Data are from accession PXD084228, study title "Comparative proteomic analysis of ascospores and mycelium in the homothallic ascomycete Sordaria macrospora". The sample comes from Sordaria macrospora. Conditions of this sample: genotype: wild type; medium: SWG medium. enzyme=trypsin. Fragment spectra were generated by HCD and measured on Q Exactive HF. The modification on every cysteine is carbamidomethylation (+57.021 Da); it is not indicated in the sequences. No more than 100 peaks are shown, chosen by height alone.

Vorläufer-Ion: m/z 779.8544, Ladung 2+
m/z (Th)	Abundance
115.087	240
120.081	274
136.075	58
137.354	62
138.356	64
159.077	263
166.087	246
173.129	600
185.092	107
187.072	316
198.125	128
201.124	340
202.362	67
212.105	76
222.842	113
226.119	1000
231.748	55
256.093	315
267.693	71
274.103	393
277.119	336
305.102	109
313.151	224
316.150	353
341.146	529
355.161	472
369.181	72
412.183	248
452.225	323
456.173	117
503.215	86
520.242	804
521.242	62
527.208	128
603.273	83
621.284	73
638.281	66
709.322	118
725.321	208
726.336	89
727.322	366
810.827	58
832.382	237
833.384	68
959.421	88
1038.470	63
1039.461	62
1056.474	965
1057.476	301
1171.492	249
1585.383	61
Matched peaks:
- y4+, 520.242
- a2+, 173.129
- DPQ internal, 341.146
- PQE internal, 355.161
- b7+, 727.322
- b3+, 316.150
- b2+, 201.124
- y2-H2O+, 277.119
- immonium F, 120.081
- PQDA internal, 412.183
- y1+, 166.087
- y7+, 832.382
- PNT internal, 313.151
- b7-H2O+, 709.322
- DPQD internal, 456.173
- y4-NH3+, 503.215
- y5-H2O+, 603.273
- y5+, 621.284
- y7+ 13C, 833.384
- b6-H2O+, 638.281
- b10+, 1039.461
- y4+ 13C, 521.242
Hits:
#1 TVDPQDAPNTPQEF - fairly high, 90%
Bonds covered: 6 of 13
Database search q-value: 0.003
Protein's organism: Sordaria macrospora
Peptide ends: one end was not made by the enzyme
Stretches of unproven order: T1-V2, P4-A7, P8-N9, P11-E13